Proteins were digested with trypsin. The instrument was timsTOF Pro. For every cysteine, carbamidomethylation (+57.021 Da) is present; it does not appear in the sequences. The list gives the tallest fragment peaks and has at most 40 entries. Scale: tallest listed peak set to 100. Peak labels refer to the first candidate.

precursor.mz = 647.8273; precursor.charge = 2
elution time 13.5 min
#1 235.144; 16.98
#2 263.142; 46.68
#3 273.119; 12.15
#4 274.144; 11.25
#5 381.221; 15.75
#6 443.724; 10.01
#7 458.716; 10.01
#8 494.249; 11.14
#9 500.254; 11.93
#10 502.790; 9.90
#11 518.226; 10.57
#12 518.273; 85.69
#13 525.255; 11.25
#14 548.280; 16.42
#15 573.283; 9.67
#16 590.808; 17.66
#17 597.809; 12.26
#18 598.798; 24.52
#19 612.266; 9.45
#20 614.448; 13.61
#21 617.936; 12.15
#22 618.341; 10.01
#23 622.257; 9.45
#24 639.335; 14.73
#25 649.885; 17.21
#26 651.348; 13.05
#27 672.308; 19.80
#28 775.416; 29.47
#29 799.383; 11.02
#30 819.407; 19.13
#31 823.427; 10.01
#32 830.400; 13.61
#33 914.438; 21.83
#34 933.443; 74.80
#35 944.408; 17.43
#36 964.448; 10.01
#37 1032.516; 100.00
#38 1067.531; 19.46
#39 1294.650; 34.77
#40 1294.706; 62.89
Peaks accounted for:
1032.516 y9
518.273 y4
933.443 y8
263.142 b2
1294.650 p
914.438 b8
819.407 y7
235.144 a2
381.221 y3
500.254 y4-H2O
458.716 y8-NH3^2
Putative IDs:
* VYVNSDVHFSK - secure
Molecular formula: C59H87N15O18
Calculated monoisotopic mass: 1293.6354 Da
Precursor error: +3.6 ppm
Cleavages seen: 5 of 10
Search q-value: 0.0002
Observed mass: 1293.640 Da